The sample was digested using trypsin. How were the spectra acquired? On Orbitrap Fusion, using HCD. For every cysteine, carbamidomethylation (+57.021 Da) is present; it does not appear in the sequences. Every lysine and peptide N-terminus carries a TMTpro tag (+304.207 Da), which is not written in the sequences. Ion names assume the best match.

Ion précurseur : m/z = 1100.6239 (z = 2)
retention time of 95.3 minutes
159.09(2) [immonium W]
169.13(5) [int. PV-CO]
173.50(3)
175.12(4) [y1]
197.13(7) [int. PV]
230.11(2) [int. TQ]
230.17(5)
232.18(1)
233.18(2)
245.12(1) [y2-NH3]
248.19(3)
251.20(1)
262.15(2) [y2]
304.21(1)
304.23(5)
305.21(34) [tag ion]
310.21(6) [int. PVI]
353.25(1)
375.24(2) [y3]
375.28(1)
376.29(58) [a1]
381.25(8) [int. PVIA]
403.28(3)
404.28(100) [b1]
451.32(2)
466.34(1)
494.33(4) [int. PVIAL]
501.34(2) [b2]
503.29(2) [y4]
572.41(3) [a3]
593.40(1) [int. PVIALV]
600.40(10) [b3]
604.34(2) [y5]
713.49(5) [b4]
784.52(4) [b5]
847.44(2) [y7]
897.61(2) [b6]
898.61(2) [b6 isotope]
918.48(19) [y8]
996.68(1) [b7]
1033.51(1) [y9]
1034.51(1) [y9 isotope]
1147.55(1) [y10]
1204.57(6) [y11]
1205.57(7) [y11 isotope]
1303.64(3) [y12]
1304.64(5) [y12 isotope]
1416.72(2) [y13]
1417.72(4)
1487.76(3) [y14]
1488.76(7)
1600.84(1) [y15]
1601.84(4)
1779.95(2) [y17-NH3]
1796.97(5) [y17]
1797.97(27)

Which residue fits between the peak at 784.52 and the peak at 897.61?
The interval measures 113.09 and matches leucine or isoleucine (L/I), residue mass 113.08.

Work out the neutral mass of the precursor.
From (m/z − 1.00728) × 2 we get 2199.233 Da.

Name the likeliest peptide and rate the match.
VPVIALVGNDAGWTQISR
P(correct): 0.99

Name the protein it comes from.
2-hydroxyacyl-CoA lyase 2 (Ilvbl, A6K931), residues 579 to 596 (not unique: other genes encoding it, 1).

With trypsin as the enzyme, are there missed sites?
Count: 0.